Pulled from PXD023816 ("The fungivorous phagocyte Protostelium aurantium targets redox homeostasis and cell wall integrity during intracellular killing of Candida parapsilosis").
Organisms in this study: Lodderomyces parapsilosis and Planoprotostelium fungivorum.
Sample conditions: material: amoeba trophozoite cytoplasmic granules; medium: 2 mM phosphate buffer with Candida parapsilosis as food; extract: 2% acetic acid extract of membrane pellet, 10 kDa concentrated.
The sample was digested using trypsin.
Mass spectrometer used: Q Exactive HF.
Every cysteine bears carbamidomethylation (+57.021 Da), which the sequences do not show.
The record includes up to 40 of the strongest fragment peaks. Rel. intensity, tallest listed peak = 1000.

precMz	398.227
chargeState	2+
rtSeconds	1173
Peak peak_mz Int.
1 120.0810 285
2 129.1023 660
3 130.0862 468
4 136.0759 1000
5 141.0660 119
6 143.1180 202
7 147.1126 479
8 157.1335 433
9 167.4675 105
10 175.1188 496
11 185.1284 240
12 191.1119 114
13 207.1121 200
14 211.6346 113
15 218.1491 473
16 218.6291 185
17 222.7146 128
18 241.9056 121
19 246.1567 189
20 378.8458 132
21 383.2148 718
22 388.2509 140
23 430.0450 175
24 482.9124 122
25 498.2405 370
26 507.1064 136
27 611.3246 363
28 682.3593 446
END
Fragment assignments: 175.12 y1 +R | 246.16 y2 +A | 383.21 y3 +H | 498.24 y4 +D | 611.32 y5 +L | 682.36 y6 +A | 185.13 b2 +IA | 157.13 a2
Best match: IALDHAR [0.99]
Formula: C34H58N12O10; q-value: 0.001